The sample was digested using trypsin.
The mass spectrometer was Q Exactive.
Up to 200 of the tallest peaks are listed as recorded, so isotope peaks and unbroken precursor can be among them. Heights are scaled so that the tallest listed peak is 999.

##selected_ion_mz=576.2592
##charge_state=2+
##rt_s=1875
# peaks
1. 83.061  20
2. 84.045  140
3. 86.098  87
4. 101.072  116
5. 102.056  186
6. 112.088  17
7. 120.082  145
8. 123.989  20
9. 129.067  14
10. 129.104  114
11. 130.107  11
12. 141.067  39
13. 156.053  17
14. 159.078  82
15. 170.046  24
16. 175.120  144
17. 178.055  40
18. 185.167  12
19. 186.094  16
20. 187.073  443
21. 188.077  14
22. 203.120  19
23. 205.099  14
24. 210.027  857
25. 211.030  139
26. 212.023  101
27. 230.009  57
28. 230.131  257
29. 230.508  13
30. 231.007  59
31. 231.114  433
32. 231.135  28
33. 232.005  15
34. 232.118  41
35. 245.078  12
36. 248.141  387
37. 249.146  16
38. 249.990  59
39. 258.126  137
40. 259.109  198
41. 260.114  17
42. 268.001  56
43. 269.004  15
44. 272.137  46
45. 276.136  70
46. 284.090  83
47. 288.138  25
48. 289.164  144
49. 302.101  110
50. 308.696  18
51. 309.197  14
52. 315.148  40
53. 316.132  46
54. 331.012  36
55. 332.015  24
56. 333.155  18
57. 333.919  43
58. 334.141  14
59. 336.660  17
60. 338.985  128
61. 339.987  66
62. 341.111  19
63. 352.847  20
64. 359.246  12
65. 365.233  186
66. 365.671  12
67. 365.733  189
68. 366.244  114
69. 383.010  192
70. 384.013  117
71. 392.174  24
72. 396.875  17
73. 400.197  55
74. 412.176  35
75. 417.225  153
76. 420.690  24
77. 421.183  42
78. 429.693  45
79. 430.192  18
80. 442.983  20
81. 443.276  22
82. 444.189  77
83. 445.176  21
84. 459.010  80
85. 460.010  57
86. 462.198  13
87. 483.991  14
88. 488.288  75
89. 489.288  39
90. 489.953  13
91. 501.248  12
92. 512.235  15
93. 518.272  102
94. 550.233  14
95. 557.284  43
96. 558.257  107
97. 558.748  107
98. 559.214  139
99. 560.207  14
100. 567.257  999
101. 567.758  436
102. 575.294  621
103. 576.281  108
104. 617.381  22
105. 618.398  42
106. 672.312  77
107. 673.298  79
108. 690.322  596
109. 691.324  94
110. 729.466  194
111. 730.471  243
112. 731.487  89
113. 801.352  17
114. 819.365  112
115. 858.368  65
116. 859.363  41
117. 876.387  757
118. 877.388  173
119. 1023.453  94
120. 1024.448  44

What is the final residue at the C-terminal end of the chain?
R, arginine.

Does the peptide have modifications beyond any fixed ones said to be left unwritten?
No, there is none to report.

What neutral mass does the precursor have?
The value is 1150.504 Da, the product of (m/z − 1.00728) and 2.

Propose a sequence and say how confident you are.
* QFGEDGTQNR, 0.99

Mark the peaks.
84.05 -> imm(E-18), 101.07 -> a1, 102.06 -> imm(E), 112.09 -> imm(R-17), 120.08 -> imm(F), 141.07 -> int(GT-18), 159.08 -> int(GT), 175.12 -> y1, 187.07 -> int(GE), 188.08 -> int(GE) 13C, 205.10 -> int(FG), 245.08 -> int(ED), 248.14 -> a2, 249.15 -> a2 13C, 258.13 -> b2-18, 259.11 -> b2-17, 260.11 -> b2-17 13C, 272.14 -> y2-17, 276.14 -> b2, 284.09 -> int(GED-18), 289.16 -> y2, 302.10 -> int(GED), 315.15 -> b3-18, 316.13 -> b3-17, 333.16 -> b3, 334.14 -> int(FGE), 336.66 -> y6-18^2, 400.20 -> y3-17, 417.23 -> y3, 429.69 -> y8-18^2, 430.19 -> y8-18^2 13C, 444.19 -> b4-18, 445.18 -> b4-17, 462.20 -> b4, 501.25 -> y4-17, 512.24 -> y9^2, 518.27 -> y4, 557.28 -> y5-18, 559.21 -> b5-18, 560.21 -> b5-17, 567.26 -> p-18^2, 567.76 -> p-18^2 13C, 672.31 -> y6-18, 673.30 -> y6-17, 690.32 -> y6, 691.32 -> y6 13C, 801.35 -> y7-18, 819.37 -> y7, 858.37 -> y8-18, 876.39 -> y8, 877.39 -> y8 13C, 1023.45 -> y9, 1024.45 -> y9 13C

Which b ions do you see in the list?
b2, b3 and b4.

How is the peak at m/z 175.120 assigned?
It is y1 at m/z 175.120: the last residue (R), charge 1+.